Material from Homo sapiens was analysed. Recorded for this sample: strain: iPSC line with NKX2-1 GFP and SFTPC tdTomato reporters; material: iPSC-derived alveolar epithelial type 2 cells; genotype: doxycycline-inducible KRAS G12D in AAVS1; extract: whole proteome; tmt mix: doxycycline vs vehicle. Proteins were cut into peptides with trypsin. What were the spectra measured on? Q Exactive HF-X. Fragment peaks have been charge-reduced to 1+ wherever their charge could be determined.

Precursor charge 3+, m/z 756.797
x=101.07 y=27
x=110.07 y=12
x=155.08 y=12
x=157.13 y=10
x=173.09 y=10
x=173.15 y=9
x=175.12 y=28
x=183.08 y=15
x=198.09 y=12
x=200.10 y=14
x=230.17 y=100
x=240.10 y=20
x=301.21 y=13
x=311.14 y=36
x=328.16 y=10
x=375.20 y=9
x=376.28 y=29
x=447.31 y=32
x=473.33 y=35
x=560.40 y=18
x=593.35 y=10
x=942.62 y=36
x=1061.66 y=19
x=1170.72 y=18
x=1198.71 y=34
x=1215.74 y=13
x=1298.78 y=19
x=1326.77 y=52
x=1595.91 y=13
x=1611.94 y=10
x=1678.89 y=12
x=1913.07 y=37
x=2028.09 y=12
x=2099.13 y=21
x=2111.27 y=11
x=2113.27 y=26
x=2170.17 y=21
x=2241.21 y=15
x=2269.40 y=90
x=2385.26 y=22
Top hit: (+229.16)-AFGQAK(+229.16)HQPTAIIAK(+229.16) (99%)
Theoretical neutral mass: 2267.3723 Da
Share of listed intensity explained: 45%
Backbone bonds with an ion: 8 of 14
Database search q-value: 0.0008
Species: Homo sapiens
Residues the ladder does not order: F2-K6, P9-A11
Peak annotations: y(1) = 376.28, y(2) = 447.31, y(3) = 560.40, y(7) = 942.62, b(1) = 301.21, b(6) = 1061.66, b(7) = 1198.71, b(8) = 1326.77, b(11) = 1595.91, a(7) = 1170.72, a(8) = 1298.78, Imm-Q = 101.07, Imm-H = 110.07, intact tag = 230.17